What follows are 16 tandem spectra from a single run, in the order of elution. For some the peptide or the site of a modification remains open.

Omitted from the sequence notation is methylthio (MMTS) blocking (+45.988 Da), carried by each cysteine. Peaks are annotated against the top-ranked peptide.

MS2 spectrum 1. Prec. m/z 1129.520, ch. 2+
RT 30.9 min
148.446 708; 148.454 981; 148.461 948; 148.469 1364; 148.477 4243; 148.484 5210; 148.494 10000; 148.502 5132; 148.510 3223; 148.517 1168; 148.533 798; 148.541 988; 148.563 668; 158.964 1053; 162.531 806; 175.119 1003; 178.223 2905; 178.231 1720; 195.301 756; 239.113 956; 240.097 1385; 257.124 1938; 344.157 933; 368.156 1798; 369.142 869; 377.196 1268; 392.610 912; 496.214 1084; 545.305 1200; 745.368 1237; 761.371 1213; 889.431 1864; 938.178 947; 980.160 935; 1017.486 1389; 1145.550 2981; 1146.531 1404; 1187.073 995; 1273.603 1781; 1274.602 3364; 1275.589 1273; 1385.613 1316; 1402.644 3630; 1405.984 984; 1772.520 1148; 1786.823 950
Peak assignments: 175.119 (y1); 344.157 (b3); 377.196 (y3); 761.371 (y6); 889.431 (y7); 1017.486 (y8); 1146.531 (y9); 1385.613 (y11-17); 1402.644 (y11); 1786.823 (y14)
Interpretation: SQQQQQQQQQ[+0.9840]QQQQQMAR (0.35); else SQQQQQQQ[+0.9840]QQQQQQQMAR (0.35); else SQQQQQQQQ[+0.9840]QQQQQQMAR (0.25)

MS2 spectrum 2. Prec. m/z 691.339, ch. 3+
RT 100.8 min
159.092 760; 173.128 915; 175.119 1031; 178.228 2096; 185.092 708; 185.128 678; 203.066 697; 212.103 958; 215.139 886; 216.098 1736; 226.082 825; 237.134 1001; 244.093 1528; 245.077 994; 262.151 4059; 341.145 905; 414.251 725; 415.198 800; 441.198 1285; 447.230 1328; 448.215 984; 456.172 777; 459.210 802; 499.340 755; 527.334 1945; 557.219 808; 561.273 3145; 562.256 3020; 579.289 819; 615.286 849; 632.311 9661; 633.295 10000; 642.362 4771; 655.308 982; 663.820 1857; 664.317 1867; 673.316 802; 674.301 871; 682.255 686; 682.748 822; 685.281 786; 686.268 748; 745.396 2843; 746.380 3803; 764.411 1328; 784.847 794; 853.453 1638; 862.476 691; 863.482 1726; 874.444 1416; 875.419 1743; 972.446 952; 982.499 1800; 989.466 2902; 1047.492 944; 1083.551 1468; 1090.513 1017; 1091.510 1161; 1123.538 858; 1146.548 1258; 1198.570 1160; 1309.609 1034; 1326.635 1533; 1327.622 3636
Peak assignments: 159.092 (imm. W); 175.119 (y1); 185.128 (internal IA); 203.066 (internal N[+0.9840]S); 212.103 (internal PN); 216.098 (y4-17^2); 226.082 (internal NE-18); 244.093 (internal NE); 262.151 (y2); 341.145 (internal PNE); 414.251 (b3); 415.198 (internal WLD); 448.215 (y4); 456.172 (internal DPNE); 499.340 (a4); 527.334 (b4); 562.256 (y5); 615.286 (y6-18); 633.295 (y6); 642.362 (b5); 655.308 (b11-17^2); 663.820 (b11^2); 664.317 (b11^2+i); 685.281 (internal PNETNE); 746.380 (y7); 853.453 (b7); 875.419 (y8); 982.499 (b8); 989.466 (y9); 1083.551 (b9); 1090.513 (y10); 1091.510 (y10+i); 1309.609 (b11-17); 1326.635 (b11)
Interpretation: KVWLDPNETNEIANAN[+0.9840]SR (0.50); else KVWLDPNETNEIAN[+0.9840]ANSR (0.25); else KVWLDPNETN[+0.9840]EIANANSR (0.20)

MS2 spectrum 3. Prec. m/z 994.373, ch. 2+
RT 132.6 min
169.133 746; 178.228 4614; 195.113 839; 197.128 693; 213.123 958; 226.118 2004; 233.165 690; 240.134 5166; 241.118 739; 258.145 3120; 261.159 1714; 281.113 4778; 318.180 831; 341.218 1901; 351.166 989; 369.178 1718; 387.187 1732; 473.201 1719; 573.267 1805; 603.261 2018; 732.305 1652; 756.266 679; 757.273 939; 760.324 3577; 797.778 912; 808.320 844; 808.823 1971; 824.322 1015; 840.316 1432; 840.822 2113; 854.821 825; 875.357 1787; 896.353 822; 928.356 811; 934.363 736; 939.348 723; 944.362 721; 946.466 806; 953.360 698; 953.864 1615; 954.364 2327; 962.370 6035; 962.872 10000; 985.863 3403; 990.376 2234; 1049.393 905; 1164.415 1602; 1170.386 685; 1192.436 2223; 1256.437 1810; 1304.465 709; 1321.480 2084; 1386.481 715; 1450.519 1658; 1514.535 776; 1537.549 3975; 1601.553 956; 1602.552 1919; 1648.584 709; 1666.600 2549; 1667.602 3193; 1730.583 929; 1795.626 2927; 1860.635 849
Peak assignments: none made
Interpretation: unidentified

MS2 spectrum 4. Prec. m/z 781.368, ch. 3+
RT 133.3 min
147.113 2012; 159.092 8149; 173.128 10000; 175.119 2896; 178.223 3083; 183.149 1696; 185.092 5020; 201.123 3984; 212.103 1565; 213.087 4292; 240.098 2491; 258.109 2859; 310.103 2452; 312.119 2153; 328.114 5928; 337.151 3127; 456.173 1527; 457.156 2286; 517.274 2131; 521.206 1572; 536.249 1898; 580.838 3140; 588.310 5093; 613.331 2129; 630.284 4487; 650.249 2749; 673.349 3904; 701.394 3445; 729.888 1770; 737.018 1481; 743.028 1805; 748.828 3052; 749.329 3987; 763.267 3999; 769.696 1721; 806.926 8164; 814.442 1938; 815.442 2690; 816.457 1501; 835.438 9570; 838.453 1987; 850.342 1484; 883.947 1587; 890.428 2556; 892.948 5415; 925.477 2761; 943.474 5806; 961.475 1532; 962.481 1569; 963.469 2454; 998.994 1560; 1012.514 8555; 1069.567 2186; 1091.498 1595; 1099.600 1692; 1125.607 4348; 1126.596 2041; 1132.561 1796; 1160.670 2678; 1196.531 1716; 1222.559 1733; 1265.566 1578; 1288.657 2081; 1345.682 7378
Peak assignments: 173.128 (internal LS-28); 175.119 (y1); 185.092 (a2); 201.123 (internal LS); 212.103 (internal GPG); 213.087 (b2); 310.103 (b3-18); 328.114 (b3); 457.156 (b4); 517.274 (y4); 588.310 (y5); 673.349 (y12^2); 701.394 (y6); 729.888 (y13^2); 743.028 (y21^3); 806.926 (y15^2); 835.438 (y16^2); 838.453 (y7); 883.947 (y17-18^2); 892.948 (y17^2); 925.477 (y8); 943.474 (y18^2); 998.994 (y19-18^2); 1012.514 (y9); 1125.607 (y10); 1288.657 (y11); 1345.682 (y12)
Interpretation: DPDQ[+0.9840]TDGPGLGYLSSHIANVER (0.95)

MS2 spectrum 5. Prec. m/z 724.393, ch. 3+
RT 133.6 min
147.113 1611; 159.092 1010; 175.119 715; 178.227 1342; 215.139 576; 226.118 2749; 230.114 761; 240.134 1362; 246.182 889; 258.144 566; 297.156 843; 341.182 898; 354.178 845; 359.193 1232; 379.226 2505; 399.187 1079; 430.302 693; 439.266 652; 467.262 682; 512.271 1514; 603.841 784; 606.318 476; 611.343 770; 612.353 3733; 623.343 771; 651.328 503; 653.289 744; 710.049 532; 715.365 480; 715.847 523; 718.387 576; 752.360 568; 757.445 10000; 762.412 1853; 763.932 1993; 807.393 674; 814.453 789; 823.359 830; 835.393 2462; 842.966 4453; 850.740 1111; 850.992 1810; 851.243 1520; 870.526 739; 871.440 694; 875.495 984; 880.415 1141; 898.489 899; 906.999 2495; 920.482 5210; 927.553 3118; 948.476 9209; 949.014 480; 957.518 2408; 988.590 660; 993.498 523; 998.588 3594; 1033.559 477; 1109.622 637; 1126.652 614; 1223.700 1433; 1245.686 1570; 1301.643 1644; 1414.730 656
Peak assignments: none made
Interpretation: not identified

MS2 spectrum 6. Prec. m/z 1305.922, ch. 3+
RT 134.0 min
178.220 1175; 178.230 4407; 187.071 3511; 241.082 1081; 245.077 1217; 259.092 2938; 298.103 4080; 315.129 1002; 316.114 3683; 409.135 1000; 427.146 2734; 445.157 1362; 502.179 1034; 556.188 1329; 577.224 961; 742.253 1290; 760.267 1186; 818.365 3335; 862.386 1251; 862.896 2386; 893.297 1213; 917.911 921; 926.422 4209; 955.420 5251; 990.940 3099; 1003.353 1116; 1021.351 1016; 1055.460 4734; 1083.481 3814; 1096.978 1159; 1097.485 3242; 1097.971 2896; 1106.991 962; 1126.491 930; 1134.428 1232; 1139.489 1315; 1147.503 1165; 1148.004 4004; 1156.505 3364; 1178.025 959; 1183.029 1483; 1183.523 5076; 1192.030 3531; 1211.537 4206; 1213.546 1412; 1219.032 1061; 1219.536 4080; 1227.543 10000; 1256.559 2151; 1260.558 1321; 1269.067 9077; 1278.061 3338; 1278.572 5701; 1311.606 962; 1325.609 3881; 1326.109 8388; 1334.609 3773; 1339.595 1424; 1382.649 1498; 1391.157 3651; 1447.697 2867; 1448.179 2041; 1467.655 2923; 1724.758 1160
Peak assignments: 187.071 (internal GE); 241.082 (internal EE-18); 245.077 (y2-18); 259.092 (internal EE); 298.103 (internal GEE-18); 315.129 (internal QGE); 316.114 (internal GEE); 445.157 (internal GEEE); 577.224 (b5); 818.365 (b7); 862.386 (b14^2); 893.297 (y8); 917.911 (b15-17^2); 926.422 (b15^2); 955.420 (b8); 990.940 (b16^2); 1003.353 (y9-18); 1021.351 (y9); 1055.460 (b17^2); 1083.481 (b9); 1096.978 (b18-18^2); 1097.485 (b18-18^2+i); 1134.428 (y10); 1147.503 (b19-18^2); 1148.004 (b19-17^2); 1156.505 (b19^2); 1183.029 (b20-18^2); 1183.523 (b20-17^2); 1192.030 (b20^2); 1211.537 (b10); 1219.032 (b21-17^2); 1219.536 (b21-17^2+i); 1227.543 (b21^2); 1269.067 (b22-18^2); 1278.061 (b22^2); 1278.572 (b22^2+i); 1311.606 (a11); 1325.609 (b23-18^2); 1326.109 (b23-17^2); 1334.609 (b23^2); 1339.595 (b11); 1382.649 (b24-17^2); 1391.157 (b24^2); 1447.697 (b25^2); 1467.655 (b12)
Interpretation: RAACEQLHQQQQQQQEETTAATLLLQGEEEGEED with an M+1 precursor (0.99)

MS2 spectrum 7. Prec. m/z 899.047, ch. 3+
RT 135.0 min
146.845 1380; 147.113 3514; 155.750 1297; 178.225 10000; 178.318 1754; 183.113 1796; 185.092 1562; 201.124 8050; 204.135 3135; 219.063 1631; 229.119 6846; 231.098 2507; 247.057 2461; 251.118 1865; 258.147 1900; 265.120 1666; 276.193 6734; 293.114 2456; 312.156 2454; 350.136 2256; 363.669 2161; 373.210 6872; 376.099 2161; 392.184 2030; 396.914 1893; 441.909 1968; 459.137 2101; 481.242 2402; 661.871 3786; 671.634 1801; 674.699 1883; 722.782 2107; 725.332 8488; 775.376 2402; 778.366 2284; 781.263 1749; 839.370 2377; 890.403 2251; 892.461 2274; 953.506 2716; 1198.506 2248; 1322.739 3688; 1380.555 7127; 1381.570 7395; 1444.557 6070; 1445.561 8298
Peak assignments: 147.113 (y1); 201.124 (a2); 204.135 (y2); 229.119 (b2); 350.136 (internal YEG); 376.099 (internal PCE); 392.184 (b3); 481.242 (y5); 722.782 (y13^2); 725.332 (y7); 775.376 (y8-64); 839.370 (y8); 1198.506 (y11); 1380.555 (y13-64); 1381.570 (y13-64+i); 1444.557 (y13); 1445.561 (y13+i)
Interpretation: EVYEGEVTELTPCETENPM[+15.9949]GGYGK with an M+1 precursor (0.85)

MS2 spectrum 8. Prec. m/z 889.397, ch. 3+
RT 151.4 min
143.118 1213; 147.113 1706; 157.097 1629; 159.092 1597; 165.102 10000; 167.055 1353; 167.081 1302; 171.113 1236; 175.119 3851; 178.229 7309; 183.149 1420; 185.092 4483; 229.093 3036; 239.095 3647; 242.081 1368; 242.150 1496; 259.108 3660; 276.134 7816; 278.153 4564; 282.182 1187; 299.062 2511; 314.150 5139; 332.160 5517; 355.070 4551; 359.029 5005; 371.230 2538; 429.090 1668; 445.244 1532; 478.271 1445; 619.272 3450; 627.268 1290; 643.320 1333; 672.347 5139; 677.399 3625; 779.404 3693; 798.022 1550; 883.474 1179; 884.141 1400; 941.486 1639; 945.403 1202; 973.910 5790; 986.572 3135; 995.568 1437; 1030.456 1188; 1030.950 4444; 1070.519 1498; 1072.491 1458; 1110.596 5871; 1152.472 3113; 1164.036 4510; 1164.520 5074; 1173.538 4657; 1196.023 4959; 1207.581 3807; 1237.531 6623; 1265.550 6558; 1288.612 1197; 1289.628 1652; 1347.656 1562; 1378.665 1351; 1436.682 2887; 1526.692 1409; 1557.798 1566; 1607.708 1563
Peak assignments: 147.113 (y1); 259.108 (b2-17); 276.134 (b2); 278.153 (y2); 314.150 (internal PSF-18); 332.160 (internal PSF); 445.244 (internal PSFL); 478.271 (y4); 941.486 (y8); 945.403 (y16^2); 973.910 (y17^2); 1030.456 (y18^2); 1070.519 (y9); 1164.036 (y21-64^2); 1196.023 (y21^2); 1207.581 (y10); 1526.692 (y13)
Interpretation: FQPSFLGM[+15.9949]ESCGIHETTFNSIMK (0.99)

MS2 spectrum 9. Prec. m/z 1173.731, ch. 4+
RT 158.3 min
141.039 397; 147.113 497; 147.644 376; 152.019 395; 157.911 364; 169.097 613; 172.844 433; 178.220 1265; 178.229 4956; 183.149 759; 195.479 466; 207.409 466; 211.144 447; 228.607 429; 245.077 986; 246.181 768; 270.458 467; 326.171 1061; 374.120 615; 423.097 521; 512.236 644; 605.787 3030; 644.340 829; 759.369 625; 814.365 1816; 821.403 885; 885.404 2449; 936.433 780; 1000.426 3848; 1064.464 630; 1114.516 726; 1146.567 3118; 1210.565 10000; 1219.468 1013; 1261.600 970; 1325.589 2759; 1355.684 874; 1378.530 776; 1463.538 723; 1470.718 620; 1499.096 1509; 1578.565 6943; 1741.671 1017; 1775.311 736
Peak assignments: 147.113 (y1); 169.097 (internal PA); 183.149 (internal PL-28); 211.144 (internal PL); 245.077 (internal ED); 246.181 (y2); 326.171 (internal LDP); 374.120 (internal EDE); 605.787 (y10^2); 644.340 (b5); 759.369 (b6); 814.365 (y6); 821.403 (y7-64); 885.404 (y7); 936.433 (y8-64); 1000.426 (y8); 1146.567 (y10-64); 1210.565 (y10); 1219.468 (b10); 1261.600 (y11-64); 1325.589 (y11); 1463.538 (b12); 1578.565 (b13)
Interpretation: KWSLEDDDDDEDDPAEAEKEGTEMEDEELDPLDAYM[+15.9949]EEVK with an M+1 precursor (0.90)

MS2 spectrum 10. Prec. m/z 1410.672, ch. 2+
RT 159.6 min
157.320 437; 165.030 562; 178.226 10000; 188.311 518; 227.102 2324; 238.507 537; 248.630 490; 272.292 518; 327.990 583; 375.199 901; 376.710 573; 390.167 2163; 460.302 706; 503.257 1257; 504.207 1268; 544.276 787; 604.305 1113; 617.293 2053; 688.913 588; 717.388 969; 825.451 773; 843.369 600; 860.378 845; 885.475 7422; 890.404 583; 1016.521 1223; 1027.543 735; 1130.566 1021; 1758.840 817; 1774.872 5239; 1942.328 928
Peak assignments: 227.102 (internal EP); 375.199 (y5); 390.167 (internal PEY); 503.257 (y7); 504.207 (internal PEYN); 604.305 (y8); 617.293 (internal PEYNI); 717.388 (y9); 860.378 (b7); 885.475 (y11); 1016.521 (y12); 1130.566 (y13); 1774.872 (y19)
Interpretation: NEPEYNIGQPGTEIFNMPAITGAGGGGK with an M+1 precursor (0.90)

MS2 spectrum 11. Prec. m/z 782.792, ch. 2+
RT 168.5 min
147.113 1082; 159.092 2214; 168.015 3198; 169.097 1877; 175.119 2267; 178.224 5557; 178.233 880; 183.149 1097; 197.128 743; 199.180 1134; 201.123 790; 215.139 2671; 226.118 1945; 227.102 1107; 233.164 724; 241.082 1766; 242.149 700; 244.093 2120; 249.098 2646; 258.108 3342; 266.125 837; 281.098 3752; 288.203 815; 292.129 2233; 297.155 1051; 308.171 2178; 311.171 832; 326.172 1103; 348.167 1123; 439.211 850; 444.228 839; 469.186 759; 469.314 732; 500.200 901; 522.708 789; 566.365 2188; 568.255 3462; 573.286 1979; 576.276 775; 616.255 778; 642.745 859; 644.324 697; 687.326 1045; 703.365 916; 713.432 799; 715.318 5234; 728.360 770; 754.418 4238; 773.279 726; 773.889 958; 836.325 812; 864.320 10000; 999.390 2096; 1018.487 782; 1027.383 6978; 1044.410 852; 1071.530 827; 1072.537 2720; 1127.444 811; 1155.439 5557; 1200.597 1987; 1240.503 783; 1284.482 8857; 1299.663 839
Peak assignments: 168.015 (y1); 258.108 (internal QE); 281.098 (y2); 292.129 (internal YQ); 308.171 (b3); 439.211 (b4); 469.186 (internal AHME); 568.255 (b5); 642.745 (b10^2); 687.326 (a6); 715.318 (b6); 836.325 (a7); 864.320 (b7); 999.390 (a8); 1027.383 (b8); 1127.444 (a9); 1155.439 (b9); 1284.482 (b10)
Interpretation: VAHMEFCYQELC (0.99)

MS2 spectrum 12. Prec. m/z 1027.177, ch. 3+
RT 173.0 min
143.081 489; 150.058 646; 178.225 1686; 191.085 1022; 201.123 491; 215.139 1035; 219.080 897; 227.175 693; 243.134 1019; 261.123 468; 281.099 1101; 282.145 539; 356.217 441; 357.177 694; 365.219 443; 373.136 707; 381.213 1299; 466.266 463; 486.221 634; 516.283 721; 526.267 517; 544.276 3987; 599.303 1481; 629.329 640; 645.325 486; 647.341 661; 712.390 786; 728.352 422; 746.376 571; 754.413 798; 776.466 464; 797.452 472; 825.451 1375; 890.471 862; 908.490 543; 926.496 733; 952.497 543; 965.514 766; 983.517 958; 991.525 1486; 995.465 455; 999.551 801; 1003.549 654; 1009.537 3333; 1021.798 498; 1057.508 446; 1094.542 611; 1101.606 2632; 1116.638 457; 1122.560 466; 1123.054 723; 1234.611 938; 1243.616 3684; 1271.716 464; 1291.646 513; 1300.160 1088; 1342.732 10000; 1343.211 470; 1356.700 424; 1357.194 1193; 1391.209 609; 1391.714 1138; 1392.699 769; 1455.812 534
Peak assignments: 150.058 (y1); 215.139 (a2); 243.134 (b2); 281.099 (y2); 356.217 (b3); 357.177 (internal IQD); 466.266 (b4-18); 516.283 (b9-18^2); 599.303 (b5); 952.497 (b17^2); 1234.611 (b23-18^2); 1243.616 (b23^2); 1291.646 (b24-17^2); 1300.160 (b24^2); 1356.700 (b25^2); 1357.194 (b25^2+i); 1391.209 (b26-18^2); 1391.714 (b26-17^2); 1392.699 (b12)
Interpretation: EIIQDVTLHDLDVANARPQGGQDILSMM (0.90)

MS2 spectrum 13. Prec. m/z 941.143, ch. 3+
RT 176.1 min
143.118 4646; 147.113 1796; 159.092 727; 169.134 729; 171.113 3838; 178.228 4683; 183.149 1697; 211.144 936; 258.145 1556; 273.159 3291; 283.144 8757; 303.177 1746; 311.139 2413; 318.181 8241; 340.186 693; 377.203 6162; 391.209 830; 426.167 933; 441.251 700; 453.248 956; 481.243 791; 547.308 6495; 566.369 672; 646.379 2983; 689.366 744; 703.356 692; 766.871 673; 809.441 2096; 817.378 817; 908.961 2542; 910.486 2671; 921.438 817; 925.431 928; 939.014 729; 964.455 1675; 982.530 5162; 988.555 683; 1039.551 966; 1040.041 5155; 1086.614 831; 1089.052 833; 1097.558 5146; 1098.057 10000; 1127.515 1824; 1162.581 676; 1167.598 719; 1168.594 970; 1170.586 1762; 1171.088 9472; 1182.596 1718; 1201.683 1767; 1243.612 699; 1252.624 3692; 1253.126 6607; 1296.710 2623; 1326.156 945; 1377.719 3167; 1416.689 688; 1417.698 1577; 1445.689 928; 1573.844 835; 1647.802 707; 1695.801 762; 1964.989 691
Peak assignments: 143.118 (a2); 147.113 (y1); 171.113 (b2); 183.149 (internal PL-28); 211.144 (internal PL); 258.145 (y2-18); 283.144 (internal FY-28); 311.139 (internal FY); 318.181 (b3); 340.186 (internal PLE); 377.203 (y3); 391.209 (internal SFR); 426.167 (internal YFD); 453.248 (a4); 481.243 (b4); 547.308 (y5); 646.379 (y6); 689.366 (y12^2); 809.441 (y7); 910.486 (y8); 939.014 (y16^2); 982.530 (y17^2); 1040.041 (y18^2); 1089.052 (y19-17^2); 1097.558 (y19^2); 1098.057 (y19^2+i); 1162.581 (y20-17^2); 1167.598 (y10); 1168.594 (y10+i); 1171.088 (y20^2); 1243.612 (y21-18^2); 1252.624 (y21^2); 1253.126 (y21^2+i); 1326.156 (y22^2); 1377.719 (y12); 1573.844 (y14)
Interpretation: GLFYFDN[+0.9840]SFRPVPLEQTYVGITEK (0.99)

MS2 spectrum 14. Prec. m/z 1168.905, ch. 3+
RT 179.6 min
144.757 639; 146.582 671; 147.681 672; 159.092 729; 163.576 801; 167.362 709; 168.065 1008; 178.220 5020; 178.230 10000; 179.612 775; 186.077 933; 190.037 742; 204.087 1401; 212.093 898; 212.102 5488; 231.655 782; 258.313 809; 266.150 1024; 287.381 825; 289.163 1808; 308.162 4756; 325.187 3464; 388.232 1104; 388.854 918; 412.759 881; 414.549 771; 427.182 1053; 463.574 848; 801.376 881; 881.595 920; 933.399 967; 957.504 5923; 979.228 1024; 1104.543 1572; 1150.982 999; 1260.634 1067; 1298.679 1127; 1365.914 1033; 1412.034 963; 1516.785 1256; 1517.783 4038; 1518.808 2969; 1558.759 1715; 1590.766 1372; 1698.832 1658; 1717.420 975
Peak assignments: 212.102 (b2); 289.163 (y3); 308.162 (b3-17); 325.187 (b3); 388.232 (y4); 427.182 (internal PEAE); 957.504 (y9); 1104.543 (y10); 1260.634 (y12)
Interpretation: NPLPEAEVGKLEESTFGVEDTGVM[+15.9949]PCPLLVGGR with an M+2 precursor (0.60)

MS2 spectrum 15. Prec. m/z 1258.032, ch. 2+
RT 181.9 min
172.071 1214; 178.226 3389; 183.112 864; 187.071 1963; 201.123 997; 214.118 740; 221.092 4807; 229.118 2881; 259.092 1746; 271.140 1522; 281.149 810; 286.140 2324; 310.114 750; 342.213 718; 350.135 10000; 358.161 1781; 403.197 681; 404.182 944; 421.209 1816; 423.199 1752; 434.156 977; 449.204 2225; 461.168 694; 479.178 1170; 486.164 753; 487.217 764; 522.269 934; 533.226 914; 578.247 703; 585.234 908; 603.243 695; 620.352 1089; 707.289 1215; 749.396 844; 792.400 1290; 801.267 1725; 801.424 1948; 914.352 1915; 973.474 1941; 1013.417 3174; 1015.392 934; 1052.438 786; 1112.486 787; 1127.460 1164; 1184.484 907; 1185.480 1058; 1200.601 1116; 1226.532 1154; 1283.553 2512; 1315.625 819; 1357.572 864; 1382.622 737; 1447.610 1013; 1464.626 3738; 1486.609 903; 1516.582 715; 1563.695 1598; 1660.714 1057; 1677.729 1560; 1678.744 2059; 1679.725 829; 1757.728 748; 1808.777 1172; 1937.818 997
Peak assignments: 221.092 (b2); 271.140 (internal VGN); 281.149 (y2); 286.140 (internal GEV); 310.114 (internal GDH); 350.135 (b3); 358.161 (internal EVE); 421.209 (a4); 423.199 (internal LGDH); 449.204 (b4); 578.247 (b5); 707.289 (b6); 801.424 (y7); 973.474 (y9); 1200.601 (y11); 1315.625 (y12); 1447.610 (y13-17); 1464.626 (y13); 1563.695 (y14); 1660.714 (y15-17); 1677.729 (y15); 1678.744 (y15+i); 1808.777 (y16); 1937.818 (y17)
Interpretation: YGEVEEMNVCDNLGDHLVGNVY (0.99)

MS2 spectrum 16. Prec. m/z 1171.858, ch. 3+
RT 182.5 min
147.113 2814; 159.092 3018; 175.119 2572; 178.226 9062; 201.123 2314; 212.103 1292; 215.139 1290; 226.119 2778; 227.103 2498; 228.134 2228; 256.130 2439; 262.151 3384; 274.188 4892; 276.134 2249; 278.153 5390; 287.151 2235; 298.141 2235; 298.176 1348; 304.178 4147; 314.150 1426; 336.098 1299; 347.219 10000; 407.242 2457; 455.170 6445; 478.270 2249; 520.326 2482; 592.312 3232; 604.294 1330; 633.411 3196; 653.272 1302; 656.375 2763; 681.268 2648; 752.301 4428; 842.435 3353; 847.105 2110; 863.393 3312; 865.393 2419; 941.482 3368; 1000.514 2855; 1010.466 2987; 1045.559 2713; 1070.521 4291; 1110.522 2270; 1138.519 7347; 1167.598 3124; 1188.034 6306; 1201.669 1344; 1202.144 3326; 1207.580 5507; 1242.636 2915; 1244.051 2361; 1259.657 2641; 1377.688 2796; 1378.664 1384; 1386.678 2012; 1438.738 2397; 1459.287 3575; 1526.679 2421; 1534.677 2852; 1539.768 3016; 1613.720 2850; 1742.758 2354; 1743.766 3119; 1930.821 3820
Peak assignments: 147.113 (y1); 278.153 (y2); 287.151 (b2-17); 298.141 (internal PEA); 304.178 (b2); 478.270 (y4); 592.312 (y5); 604.294 (y10^2); 863.393 (b7); 941.482 (y8); 1010.466 (b8); 1070.521 (y9); 1110.522 (a9); 1138.519 (b9); 1188.034 (y21^2); 1207.580 (y10); 1377.688 (y12); 1526.679 (y13); 1613.720 (y14); 1742.758 (y15); 1743.766 (y15+i); 1930.821 (y17)
Interpretation: FRCPEALFQPSFLGMESCGIHETTFNSIMK with an M+1 precursor (0.99)

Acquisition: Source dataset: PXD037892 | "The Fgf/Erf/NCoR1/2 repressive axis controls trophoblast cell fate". Taxonomy: Mus musculus. Sample conditions: strain: TSGFP trophoblast stem cell line; material: trophoblast stem cells; genotype: Tbl1x-3xFlag overexpression; treatment: PD0325901; dose: 3 µM; extract: anti-FLAG co-immunoprecipitation of nuclear extract, on-bead digest; method: Orbitrap Fusion Lumos. Proteins were digested with trypsin. These are HCD spectra.